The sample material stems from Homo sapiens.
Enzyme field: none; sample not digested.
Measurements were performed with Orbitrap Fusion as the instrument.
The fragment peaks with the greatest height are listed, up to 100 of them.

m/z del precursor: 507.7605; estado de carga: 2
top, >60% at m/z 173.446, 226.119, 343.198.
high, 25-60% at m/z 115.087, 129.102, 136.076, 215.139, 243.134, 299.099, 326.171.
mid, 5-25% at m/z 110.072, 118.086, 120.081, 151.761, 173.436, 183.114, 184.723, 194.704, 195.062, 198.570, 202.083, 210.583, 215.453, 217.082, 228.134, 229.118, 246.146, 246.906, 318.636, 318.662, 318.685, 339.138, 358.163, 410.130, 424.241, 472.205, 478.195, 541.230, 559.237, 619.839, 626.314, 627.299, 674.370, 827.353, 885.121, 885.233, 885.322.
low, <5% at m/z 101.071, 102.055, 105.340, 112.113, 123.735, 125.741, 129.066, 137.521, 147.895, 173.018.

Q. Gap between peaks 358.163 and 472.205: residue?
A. A gap of 114.042 fits asparagine (N), residue mass 114.043.

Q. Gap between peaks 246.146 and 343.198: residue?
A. Spacing 97.052 -> proline (P), residue mass 97.053.

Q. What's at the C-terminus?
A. Valine (V).

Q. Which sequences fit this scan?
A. LEDNSIPQV, high, 99%

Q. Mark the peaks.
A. 118.09: y1; 246.15: y2; 343.20: y3; 243.13: b2; 358.16: b3; 472.21: b4; 559.24: b5; 228.13: y2-H2O; 229.12: y2-NH3; 326.17: y3-NH3; 541.23: b5-H2O; 215.14: a2; 101.07: Q immonium; 102.06: E immonium